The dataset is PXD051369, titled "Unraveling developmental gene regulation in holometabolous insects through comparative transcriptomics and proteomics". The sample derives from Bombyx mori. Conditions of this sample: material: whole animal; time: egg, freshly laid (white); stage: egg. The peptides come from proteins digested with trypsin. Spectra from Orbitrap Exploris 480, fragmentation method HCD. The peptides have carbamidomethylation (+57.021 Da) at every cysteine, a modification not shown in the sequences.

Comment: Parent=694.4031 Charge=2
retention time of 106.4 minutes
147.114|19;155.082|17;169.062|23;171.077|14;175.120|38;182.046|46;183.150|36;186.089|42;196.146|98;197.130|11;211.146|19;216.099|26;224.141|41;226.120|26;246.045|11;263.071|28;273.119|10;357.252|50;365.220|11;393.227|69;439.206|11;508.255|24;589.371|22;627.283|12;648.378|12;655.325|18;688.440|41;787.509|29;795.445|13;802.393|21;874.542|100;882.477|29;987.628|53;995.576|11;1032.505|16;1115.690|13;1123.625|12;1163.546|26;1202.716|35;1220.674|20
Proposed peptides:
  GQSQLSVVTSLLR	99%
Precursor error: +6.2 ppm | Backbone bonds with an ion: 8 of 12 | Source protein: Mitochondrial 2-oxoglutarate/malate carrier protein (101740913, A0A8R2AL72) | Location: 241-253 | Organism: Bombyx mori | Neutral mass: 1386.792 Da | Residues whose order the peaks leave open: G1-Q2, T9-L12
Marked peaks:
147.114|19 n/a;155.082|17 n/a;169.062|23 b2-NH3;171.077|14 n/a;175.120|38 y1;182.046|46 n/a;183.150|36 n/a;186.089|42 b2;196.146|98 n/a;197.130|11 n/a;211.146|19 n/a;216.099|26 n/a;224.141|41 n/a;226.120|26 n/a;246.045|11 n/a;263.071|28 n/a;273.119|10 b3;357.252|50 n/a;365.220|11 n/a;393.227|69 n/a;439.206|11 n/a;508.255|24 n/a;589.371|22 y5;627.283|12 n/a;648.378|12 n/a;655.325|18 n/a;688.440|41 y6;787.509|29 y7;795.445|13 n/a;802.393|21 n/a;874.542|100 y8;882.477|29 b9-H2O;987.628|53 y9;995.576|11 n/a;1032.505|16 n/a;1115.690|13 y10;1123.625|12 n/a;1163.546|26 n/a;1202.716|35 y11;1220.674|20 n/a
Probably mixed in: DM[+15.9949]PIATM[+15.9949]APGALSFYQPLK/3 at m/z 695.02, with y1 147.114, b2 263.071, y3 357.252, y5 648.378, y6 795.445, y10 1123.625, y11 1220.674